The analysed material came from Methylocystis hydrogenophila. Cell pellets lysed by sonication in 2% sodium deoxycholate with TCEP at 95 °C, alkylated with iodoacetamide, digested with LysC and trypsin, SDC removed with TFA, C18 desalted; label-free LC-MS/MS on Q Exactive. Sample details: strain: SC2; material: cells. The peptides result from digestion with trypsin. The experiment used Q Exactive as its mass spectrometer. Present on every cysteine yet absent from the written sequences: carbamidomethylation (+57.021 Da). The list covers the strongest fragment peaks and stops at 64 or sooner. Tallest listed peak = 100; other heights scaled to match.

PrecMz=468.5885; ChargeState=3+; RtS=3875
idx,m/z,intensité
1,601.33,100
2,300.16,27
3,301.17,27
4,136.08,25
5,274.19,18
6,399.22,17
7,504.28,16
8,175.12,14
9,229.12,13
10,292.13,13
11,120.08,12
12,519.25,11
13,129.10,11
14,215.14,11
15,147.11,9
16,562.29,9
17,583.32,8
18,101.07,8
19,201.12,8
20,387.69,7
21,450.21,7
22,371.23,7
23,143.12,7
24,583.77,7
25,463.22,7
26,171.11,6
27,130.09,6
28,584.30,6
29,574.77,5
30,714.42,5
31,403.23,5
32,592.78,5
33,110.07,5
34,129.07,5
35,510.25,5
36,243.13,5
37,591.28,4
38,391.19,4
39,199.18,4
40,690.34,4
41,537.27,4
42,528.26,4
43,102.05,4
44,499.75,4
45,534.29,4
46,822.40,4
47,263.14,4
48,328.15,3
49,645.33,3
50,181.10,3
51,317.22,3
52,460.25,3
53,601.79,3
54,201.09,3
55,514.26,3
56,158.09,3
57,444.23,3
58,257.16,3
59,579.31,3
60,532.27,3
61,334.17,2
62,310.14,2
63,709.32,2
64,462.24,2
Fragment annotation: {"y1 +R": 175.12, "y2 +V": 274.19, "y3 +E": 403.23, "y4 +T": 504.28, "y5 +P": 601.33, "y5(2+)": 301.17, "y6 +I": 714.42, "b2 +VE": 229.12, "b3 +A": 300.16, "b4 +V": 399.22, "b5 +Y": 562.29, "y1-17": 158.09, "y2-17": 257.16, "y5-18": 583.32, "a2": 201.12, "a4": 371.23, "a5": 534.29, "AV-28 internal": 143.12, "AV internal": 171.11, "EA internal": 201.09, "VY internal": 263.14, "YQ internal": 292.13, "PTE-18 internal": 310.14, "PTE internal": 328.15, "AVY internal": 334.17, "VYQ internal": 391.19, "AVYQ internal": 462.24, "EAVY internal": 463.22, "imm(Q)": 101.07, "imm(E)": 102.05, "imm(Y)": 136.08}
Top candidate: VEAVYQIPTEVR
Match confidence: 0.99
Modified residues: none | Elemental formula: C63H102N16O20 | Error: -1.4 ppm | Matched intensity: 69% | Cleavages seen: 10 of 11 | Precursor neutral mass: 1402.744 Da | Residues the ladder does not order: V1-E2